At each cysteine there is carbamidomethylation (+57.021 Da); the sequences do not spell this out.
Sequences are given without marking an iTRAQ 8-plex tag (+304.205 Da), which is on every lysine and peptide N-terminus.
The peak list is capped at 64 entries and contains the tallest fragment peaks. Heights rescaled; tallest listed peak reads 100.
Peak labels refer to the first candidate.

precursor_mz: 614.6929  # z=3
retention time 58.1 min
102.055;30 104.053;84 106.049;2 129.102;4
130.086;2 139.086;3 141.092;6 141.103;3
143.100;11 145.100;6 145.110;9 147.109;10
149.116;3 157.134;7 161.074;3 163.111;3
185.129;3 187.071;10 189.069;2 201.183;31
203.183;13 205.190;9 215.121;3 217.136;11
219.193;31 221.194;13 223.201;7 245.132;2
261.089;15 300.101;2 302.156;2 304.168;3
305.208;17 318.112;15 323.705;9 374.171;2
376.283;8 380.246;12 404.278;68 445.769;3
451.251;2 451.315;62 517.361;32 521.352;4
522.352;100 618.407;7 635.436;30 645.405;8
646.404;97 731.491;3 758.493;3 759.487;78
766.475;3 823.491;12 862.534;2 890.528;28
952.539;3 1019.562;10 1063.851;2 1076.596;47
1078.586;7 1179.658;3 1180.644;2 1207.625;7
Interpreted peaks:
451.315 → y1 +K
522.352 → y2 +A
635.436 → y3 +L
766.475 → y4 +M
823.491 → y5 +G
952.539 → y6 +E
404.278 → b1 +V
517.361 → b2 +I
646.404 → b3 +E
759.487 → b4 +L
890.528 → b5 +M
1019.562 → b6 +E
1076.596 → b7 +G
1207.625 → b8 +M
376.283 → a1
618.407 → a3
731.491 → a4
862.534 → a5
157.134 → internal LA-CO
161.074 → internal GM-CO
185.129 → internal LA
187.071 → internal EG
189.069 → internal GM
217.136 → internal LM-CO
245.132 → internal LM
261.089 → internal ME
300.101 → internal MEG-H2O
318.112 → internal MEG
374.171 → internal ELM
102.055 → immonium E
104.053 → immonium M
305.208 → intact tag
Top candidate: VIELMEGMLAK, secure
PTMs: only the fixed ones | Elemental formula: C68[13C]14H144N18[15N]2O22S2 | Calculated mass: 1841.0616 Da | Mass error: -2.6 ppm | Bonds covered: 10 of 10 | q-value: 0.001 | Protein: Uncharacterized protein (PCOR1329_LOCUS57877, A0ABN9VGQ2) | Measured neutral mass: 1841.057 Da

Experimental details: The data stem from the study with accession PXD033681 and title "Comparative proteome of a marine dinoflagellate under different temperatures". This one is from Prorocentrum donghaiense. Experimental condition: material: cells; medium: K medium in filtered seawater (30 psu); itraq mix: 19, 22, 25 and 28 °C, two biological replicates each. Proteins were cut into peptides with trypsin. Instrument used: Q Exactive. Fragmentation used: HCD.